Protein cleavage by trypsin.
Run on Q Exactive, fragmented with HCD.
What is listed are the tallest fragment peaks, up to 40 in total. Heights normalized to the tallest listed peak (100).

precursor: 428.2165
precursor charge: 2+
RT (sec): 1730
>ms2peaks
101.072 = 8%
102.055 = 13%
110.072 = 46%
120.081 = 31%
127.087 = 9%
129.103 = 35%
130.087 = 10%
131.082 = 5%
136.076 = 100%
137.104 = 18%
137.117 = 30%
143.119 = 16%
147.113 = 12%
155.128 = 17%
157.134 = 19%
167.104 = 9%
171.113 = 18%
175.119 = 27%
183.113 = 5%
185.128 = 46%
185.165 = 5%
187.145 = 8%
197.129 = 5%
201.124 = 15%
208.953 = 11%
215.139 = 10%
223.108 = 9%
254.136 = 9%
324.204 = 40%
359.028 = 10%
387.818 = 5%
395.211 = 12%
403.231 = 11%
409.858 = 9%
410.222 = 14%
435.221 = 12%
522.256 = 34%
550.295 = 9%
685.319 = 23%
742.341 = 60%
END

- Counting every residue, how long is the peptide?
  Its length is 7 residues.

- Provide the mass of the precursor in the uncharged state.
  A neutral mass of 854.418 Da follows from (m/z − 1.00728) × 2.

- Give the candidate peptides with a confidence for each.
  LGYSYSR[+10.0083] [99%]

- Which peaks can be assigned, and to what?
  imm(Y) = 136.076 | a2+ = 143.119 | b2+ = 171.113 | y1+ = 185.128 | y3+ = 435.221 | y4+ = 522.256 | y5+ = 685.319 | y6+ = 742.341

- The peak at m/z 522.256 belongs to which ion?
  m/z 522.256 represents y4+, namely the last 4 residues (SYSR), charge 1+.

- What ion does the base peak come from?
  At m/z 136.076: imm(Y), corresponding to the immonium ion of tyrosine.

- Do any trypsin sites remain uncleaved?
  No missed sites.